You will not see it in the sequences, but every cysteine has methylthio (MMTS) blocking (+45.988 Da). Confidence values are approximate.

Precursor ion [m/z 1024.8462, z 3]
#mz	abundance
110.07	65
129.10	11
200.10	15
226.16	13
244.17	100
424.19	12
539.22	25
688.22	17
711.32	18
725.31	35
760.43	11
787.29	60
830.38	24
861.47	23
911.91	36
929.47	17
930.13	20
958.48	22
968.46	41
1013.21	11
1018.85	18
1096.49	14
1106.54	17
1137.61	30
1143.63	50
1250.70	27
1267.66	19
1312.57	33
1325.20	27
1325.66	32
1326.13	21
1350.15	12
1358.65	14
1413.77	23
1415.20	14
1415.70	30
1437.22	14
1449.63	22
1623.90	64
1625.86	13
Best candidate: AQSHDCVPVLSEHPLYILYTSGTTGLPK
Confidence in the match: 99%
Lower-ranked matches: none close
Calculated monoisotopic mass: 3071.5096 Da
Mass error: +2.3 ppm
Backbone bonds with an ion: 16 of 27
Observed mass: 3071.517 Da
Order not shown by the fragments: A1-Q2, P8-L10, S11-E12, P14-L15, L18-Y19, S21-G25, P27-K28
Annotation: immonium H (110.07), y1-H2O (129.10), b2 (200.10), y2-H2O (226.16), y2 (244.17), b4 (424.19), b5 (539.22), b6 (688.22), b13++ (725.31), y8 (760.43), b7 (787.29), b15++ (830.38), y9 (861.47), b16++ (911.91), y25+++ (929.47), y26+++ (958.48), b17++ (968.46), precursor-H2O+++ (1018.85), b10 (1096.49), b19++ (1106.54), y11 (1137.61), y21++ (1143.63), y12 (1250.70), y23++ (1267.66), b12 (1312.57), b25++ (1358.65), y13 (1413.77), y26++ (1437.22), b13 (1449.63), y15 (1623.90)

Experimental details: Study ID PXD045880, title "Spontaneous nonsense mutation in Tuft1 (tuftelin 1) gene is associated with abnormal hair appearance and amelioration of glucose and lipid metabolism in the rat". Species: Rattus norvegicus. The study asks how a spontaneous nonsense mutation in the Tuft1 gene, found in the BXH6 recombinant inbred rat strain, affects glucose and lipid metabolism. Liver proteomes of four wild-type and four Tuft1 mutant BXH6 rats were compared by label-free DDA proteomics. The sample: strain: BXH6 recombinant inbred; material: liver; genotype: Tuft1 nonsense mutant. The proteins underwent trypsin digestion. MS/MS on Orbitrap Exploris 480, fragmentation by HCD.